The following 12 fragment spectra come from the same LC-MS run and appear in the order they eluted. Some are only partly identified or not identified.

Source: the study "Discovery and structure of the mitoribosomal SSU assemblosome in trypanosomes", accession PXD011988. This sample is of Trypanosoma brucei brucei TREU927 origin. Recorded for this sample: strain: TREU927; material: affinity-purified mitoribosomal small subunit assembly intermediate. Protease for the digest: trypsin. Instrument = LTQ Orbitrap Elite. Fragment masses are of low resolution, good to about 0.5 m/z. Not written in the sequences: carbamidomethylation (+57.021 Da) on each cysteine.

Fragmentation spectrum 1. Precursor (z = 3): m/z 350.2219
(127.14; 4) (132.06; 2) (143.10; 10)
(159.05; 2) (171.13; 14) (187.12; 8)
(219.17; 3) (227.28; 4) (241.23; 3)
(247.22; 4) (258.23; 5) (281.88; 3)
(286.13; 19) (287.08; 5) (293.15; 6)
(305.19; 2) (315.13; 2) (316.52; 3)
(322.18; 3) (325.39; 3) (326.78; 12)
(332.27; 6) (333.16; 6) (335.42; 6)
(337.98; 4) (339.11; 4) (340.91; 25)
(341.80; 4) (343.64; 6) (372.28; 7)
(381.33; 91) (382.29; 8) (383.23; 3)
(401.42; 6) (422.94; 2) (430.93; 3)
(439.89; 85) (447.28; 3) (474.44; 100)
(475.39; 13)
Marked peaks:
y8++	439.89
b2 +AV	171.13
y6++ or y9+++	326.78
Match: AVLLPTAVHK - outside chance

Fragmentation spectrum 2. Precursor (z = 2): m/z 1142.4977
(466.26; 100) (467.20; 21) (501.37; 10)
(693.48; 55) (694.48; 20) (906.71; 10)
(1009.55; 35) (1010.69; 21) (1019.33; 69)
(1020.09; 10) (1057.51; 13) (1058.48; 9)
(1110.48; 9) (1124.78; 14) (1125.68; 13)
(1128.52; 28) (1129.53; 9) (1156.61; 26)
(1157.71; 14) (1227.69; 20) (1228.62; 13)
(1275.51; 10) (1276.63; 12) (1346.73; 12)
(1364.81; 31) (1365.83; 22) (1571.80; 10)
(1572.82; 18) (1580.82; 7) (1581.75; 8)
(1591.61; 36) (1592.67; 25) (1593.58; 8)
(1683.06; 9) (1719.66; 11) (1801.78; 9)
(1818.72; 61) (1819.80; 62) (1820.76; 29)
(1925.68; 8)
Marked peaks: no ion series assigned
Match: not identified

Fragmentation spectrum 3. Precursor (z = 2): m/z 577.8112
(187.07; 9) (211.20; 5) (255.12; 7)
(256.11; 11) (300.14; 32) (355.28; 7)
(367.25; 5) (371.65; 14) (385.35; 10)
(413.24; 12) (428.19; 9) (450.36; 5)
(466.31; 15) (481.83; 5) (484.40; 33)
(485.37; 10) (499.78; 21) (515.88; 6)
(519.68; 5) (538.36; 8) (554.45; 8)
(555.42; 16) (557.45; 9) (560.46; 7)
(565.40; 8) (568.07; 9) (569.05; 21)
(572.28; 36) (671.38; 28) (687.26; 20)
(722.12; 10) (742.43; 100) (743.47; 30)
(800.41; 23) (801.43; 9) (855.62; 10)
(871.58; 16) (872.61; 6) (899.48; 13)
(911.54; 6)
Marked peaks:
y6	572.28
y7 +V	671.38
y8 +E	800.41
y9 +V	899.48
y9++	450.36
y10++ +V	499.78
b3 +GVV	256.11
b4 +V	355.28
b5 +E	484.40
b5-H2O	466.31
b6-H2O	565.40
precursor-H2O++	569.05
b5 M+1	485.37
y8 M+1	801.43
Match: GVVVEVPGGGER - probable

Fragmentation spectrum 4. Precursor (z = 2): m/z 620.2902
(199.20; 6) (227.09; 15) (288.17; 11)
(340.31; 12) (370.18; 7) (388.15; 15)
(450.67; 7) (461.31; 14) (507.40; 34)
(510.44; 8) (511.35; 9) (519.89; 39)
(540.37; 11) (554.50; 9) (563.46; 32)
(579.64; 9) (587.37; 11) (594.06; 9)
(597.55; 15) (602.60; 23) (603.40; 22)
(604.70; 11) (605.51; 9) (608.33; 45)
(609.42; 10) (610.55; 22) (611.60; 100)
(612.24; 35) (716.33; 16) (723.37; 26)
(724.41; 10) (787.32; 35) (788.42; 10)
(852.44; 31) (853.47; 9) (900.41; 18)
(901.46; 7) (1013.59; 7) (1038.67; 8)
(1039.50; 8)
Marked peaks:
y4	461.31
y5 +F	608.33
y6 +D	723.37
y7 +E	852.44
y8 +W	1038.67
y8++	519.89
y9++ +S	563.46
b3 +NSW	388.15
y9-H2O++	554.50
b3-H2O	370.18
precursor-H2O++	611.60
precursor-NH3++	612.24
y5 M+1	609.42
y6 M+1	724.41
y7 M+1	853.47
Match: NSWEDFTGRK - probable

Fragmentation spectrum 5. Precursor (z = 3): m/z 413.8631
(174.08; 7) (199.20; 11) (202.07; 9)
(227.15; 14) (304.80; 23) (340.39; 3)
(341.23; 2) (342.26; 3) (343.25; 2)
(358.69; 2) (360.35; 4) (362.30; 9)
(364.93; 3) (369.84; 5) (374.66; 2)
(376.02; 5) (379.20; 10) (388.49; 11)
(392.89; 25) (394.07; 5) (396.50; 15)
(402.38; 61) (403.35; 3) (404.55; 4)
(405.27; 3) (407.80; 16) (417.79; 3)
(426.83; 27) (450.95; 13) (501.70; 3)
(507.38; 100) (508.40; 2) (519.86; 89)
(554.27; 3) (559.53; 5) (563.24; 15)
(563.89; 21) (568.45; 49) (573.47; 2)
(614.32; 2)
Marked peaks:
y5++	304.80
y6++ +D	362.30
y7++ +E	426.83
y8++ +W	519.86
y9++ +S	563.24
b2 +NS	202.07
b3 +W	388.49
b5-H2O	614.32
a2	174.08
Match: NSWEDFTGRK - secure

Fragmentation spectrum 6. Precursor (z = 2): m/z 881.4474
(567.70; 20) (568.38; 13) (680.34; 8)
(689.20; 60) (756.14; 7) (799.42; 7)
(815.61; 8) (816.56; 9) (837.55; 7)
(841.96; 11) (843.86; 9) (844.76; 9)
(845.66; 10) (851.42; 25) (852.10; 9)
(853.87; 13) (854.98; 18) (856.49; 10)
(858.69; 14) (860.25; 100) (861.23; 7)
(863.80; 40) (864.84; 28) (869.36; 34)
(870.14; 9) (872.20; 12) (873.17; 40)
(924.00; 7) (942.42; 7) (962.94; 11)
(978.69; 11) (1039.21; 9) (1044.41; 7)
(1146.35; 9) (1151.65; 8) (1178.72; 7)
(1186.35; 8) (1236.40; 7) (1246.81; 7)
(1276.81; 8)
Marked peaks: no ion series assigned
Match: no reliable match

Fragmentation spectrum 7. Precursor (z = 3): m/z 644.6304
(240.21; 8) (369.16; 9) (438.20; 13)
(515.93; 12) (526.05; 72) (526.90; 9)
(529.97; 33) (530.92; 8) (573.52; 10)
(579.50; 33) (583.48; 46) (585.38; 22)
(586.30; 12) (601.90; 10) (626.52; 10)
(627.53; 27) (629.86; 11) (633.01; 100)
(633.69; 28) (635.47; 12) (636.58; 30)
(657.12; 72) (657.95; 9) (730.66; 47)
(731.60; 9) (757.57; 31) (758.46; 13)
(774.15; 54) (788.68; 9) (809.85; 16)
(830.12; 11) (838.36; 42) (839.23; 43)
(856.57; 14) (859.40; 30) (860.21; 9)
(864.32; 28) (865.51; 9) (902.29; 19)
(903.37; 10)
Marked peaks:
y6	757.57
y7 +V	856.57
y9++ +GH	526.05
y10++ +D	583.48
y11++ +F	657.12
y12++ +F	730.66
y13++ +S	774.15
y15++ +QE	902.29
b3-NH3	369.16
b7-H2O	864.32
b9-H2O++	529.97
b10-H2O++	579.50
y14++ or y7-H2O	838.36
y6 M+1	758.46
b7-H2O M+1	865.51
Match: QQESFFDGHVNPWNAR - secure

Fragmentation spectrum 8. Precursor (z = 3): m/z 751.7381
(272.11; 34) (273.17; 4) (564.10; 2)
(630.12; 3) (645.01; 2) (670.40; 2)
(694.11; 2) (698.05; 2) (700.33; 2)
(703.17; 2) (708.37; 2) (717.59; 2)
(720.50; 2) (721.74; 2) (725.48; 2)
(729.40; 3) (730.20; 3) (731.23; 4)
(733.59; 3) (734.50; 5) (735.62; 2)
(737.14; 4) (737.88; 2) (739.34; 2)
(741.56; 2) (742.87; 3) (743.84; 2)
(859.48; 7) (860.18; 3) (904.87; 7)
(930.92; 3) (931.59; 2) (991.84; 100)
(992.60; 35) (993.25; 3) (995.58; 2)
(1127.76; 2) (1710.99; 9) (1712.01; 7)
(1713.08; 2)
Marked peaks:
y15-H2O	1710.99
b6-H2O	717.59
y2 or b2	272.11
y17++ or b17++	991.84
y15-H2O M+1	1712.01
Match: RDPRPLYLDLQSTTPLDPR - outside chance

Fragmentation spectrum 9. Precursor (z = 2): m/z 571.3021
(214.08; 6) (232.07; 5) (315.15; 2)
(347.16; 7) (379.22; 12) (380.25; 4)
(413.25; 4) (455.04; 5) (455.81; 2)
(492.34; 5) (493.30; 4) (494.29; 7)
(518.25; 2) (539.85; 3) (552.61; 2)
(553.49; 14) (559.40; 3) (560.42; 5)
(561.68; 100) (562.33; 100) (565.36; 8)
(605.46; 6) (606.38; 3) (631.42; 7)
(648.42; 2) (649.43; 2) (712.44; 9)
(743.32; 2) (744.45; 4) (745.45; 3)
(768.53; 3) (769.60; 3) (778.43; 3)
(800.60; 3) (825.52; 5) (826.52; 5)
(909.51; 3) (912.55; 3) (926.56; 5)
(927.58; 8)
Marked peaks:
y3 +ATR	347.16
y4 +F	494.29
y5 +A	565.36
y6 +F	712.44
y7 +L	825.52
y8 +S	912.55
b6	648.42
b5-H2O	559.40
b6-NH3	631.42
b7-NH3	778.43
precursor-H2O++	562.33
Match: QTSLFAFATR - probable

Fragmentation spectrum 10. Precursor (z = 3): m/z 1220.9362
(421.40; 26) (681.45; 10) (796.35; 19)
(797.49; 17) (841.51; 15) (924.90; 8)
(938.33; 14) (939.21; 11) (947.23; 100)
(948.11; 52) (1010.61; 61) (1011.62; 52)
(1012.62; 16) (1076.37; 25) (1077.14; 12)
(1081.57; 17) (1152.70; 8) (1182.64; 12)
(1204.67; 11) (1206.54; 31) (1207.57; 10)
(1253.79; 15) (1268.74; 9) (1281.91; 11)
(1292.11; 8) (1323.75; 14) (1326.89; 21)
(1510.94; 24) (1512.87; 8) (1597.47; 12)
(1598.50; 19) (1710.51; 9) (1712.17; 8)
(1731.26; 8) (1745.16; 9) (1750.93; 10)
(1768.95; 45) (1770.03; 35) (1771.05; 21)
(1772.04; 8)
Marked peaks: no ion series assigned
Match: no confident match

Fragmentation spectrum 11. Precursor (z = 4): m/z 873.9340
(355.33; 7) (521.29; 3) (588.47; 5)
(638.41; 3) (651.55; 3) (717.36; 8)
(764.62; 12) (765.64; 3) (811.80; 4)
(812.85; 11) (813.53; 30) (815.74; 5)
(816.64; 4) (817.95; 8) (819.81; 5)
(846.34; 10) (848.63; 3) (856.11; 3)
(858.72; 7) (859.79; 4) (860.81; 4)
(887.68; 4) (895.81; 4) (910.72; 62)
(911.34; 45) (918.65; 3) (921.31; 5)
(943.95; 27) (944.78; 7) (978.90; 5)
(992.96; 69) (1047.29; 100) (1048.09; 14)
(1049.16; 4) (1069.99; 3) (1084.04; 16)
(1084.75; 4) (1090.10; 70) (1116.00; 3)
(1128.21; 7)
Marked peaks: no ion series assigned
Match: unassigned

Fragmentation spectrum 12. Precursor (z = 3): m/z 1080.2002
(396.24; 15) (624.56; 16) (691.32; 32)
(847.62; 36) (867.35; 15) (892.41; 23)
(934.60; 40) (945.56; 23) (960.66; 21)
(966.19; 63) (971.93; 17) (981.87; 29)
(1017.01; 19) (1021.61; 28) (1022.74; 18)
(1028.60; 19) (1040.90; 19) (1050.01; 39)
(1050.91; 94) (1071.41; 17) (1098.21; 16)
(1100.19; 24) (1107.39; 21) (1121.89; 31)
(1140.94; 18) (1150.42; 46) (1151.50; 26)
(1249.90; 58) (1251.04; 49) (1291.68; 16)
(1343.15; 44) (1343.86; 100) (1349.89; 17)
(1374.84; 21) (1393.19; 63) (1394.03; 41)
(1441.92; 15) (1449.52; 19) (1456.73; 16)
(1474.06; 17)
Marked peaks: no ion series assigned
Match: no confident match